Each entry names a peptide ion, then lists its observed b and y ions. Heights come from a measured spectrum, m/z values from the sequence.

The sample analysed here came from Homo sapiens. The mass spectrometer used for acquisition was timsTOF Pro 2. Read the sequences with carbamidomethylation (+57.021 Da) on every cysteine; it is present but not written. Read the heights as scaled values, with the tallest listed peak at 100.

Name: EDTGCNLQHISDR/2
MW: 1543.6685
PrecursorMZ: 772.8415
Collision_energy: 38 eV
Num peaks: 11
377.178 32 y3
490.262 53 y4
627.321 55 y5
677.220 59 b6
755.379 74 y6
790.304 65 b7
868.464 32 y7
918.362 9 b8
982.506 100 y8
1142.537 44 y9
1199.559 67 y10

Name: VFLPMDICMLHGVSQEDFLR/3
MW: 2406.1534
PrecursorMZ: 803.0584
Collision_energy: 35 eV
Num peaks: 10
247.144 79 b2
435.271 32 y3
594.294 43 y10++
852.913 67 y14++
910.427 45 y15++
976.463 31 b8
1024.474 100 y17++
1050.521 67 y9
1081.016 49 y18++
1187.580 9 y10

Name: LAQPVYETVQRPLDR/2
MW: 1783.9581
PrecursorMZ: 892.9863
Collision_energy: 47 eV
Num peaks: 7
313.187 97 b3
410.240 68 b4
500.283 85 y4
784.442 61 y6
801.414 100 b7
984.559 53 y8
1610.854 35 b14

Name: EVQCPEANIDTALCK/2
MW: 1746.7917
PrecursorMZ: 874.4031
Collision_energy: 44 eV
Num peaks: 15
307.143 52 y2
357.177 57 b3
420.228 49 y3
491.265 30 y4
517.208 81 b4
592.312 100 y5
707.339 42 y6
814.340 42 b7
820.423 75 y7
934.466 38 y8
1005.503 29 y9
1134.546 24 y10
1156.494 42 b10
1231.599 82 y11
1391.629 27 y12

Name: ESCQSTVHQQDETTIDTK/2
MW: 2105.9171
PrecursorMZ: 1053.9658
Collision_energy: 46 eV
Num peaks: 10
248.160 100 y2
577.319 45 y5
592.203 51 b5
792.319 42 b7
922.436 14 y8
1050.495 43 y9
1057.437 21 b9
1178.554 21 y10
1300.522 50 b11
1315.612 46 y11

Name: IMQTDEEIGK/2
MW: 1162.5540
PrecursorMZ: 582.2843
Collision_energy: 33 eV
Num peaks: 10
317.218 47 y3
373.190 34 b3
446.261 91 y4
575.304 42 y5
589.265 44 b5
690.330 50 y6
718.308 67 b6
791.378 59 y7
919.437 100 y8
1050.477 61 y9

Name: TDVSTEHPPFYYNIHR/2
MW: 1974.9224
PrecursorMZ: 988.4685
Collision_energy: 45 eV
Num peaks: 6
312.178 39 y2
403.182 64 b4
770.332 100 b7
867.384 64 b8
1012.500 36 y7
1206.605 58 y9

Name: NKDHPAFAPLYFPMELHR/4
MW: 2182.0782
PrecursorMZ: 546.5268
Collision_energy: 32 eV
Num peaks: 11
405.698 100 b7++
425.262 46 y3
441.217 70 b8++
489.743 44 b9++
495.231 37 b4
554.305 56 y4
685.345 42 y5
687.355 53 y11++
782.398 93 y6
881.426 32 b8
929.466 26 y7

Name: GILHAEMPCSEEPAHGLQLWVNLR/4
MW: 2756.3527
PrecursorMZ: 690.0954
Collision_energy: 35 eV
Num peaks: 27
402.246 45 y3
421.256 100 b4
425.218 60 b8++
492.293 79 b5
501.314 44 y4
505.233 40 b9++
618.354 60 y10++
621.336 51 b6
653.873 44 y11++
687.394 55 y5
702.399 55 y12++
752.376 42 b7
766.920 59 y13++
800.478 58 y6
831.442 56 y14++
849.429 35 b8
858.877 4 b16++
874.958 41 y15++
915.419 38 b17++
928.536 65 y7
954.973 38 y16++
1003.499 27 y17++
1009.459 22 b9
1041.620 20 y8
1098.642 29 y9
1235.701 23 y10
1306.738 28 y11

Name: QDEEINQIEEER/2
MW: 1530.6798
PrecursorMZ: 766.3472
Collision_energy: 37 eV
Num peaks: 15
304.162 42 y2
373.135 37 b3
433.204 34 y3
502.178 24 b4
562.247 75 y4
615.262 45 b5
675.331 31 y5
803.389 25 y6
857.364 35 b7
917.432 100 y7
970.448 41 b8
1030.516 21 y8
1159.559 41 y9
1288.602 22 y10
1403.629 51 y11

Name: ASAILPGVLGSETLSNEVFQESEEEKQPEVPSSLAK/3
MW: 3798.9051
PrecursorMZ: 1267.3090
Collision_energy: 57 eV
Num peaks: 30
230.114 37 b3
343.198 69 b4
418.266 56 y4
456.282 100 b5
505.298 29 y5
553.334 43 b6
602.351 55 y6
610.356 19 b7
701.419 50 y7
709.424 41 b8
822.508 27 b9
829.418 34 y15++
879.530 39 b10
893.939 29 y16++
927.515 31 y9
1031.502 26 y18++
1055.573 29 y10
1095.604 19 b12
1183.668 32 y11
1246.095 6 y22++
1302.637 24 y23++
1353.161 13 y24++
1396.768 34 b15
1417.682 46 y25++
1461.199 19 y26++
1489.709 31 y27++
1546.251 10 y28++
1624.296 35 y30++
1639.854 9 b17
1672.823 38 y31++

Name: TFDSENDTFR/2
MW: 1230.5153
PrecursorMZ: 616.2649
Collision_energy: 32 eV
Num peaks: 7
364.150 100 b3
423.235 35 y3
538.262 39 y4
652.305 28 y5
809.295 37 b7
868.380 23 y7
983.406 34 y8

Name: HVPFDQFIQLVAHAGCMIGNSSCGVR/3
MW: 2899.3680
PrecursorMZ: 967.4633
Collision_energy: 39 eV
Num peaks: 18
237.135 61 b2
491.239 64 y4
578.271 53 y5
596.283 58 b5
662.856 29 b11++
802.423 38 b14++
830.933 70 b15++
836.368 29 y8
949.452 56 y9
984.494 19 b8
1080.492 31 y10
1112.552 21 b9
1153.054 100 y21++
1284.101 76 y23++
1332.628 43 y24++
1368.582 39 y13
1395.742 31 b12
1505.641 14 y14

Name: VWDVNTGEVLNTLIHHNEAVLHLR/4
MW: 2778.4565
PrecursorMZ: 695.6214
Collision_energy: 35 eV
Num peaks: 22
401.182 56 b3
425.262 37 y3
500.250 31 b4
544.802 30 y9++
613.331 63 y10++
637.414 43 y5
669.873 35 y11++
715.341 3 b6
726.415 25 y12++
776.939 51 y13++
833.960 100 y14++
837.494 13 y7
890.502 40 y15++
901.405 18 b8
940.037 23 y16++
951.537 13 y8
1004.558 23 y17++
1033.069 29 y18++
1083.593 32 y19++
1088.596 6 y9
1225.655 10 y10
1338.739 14 y11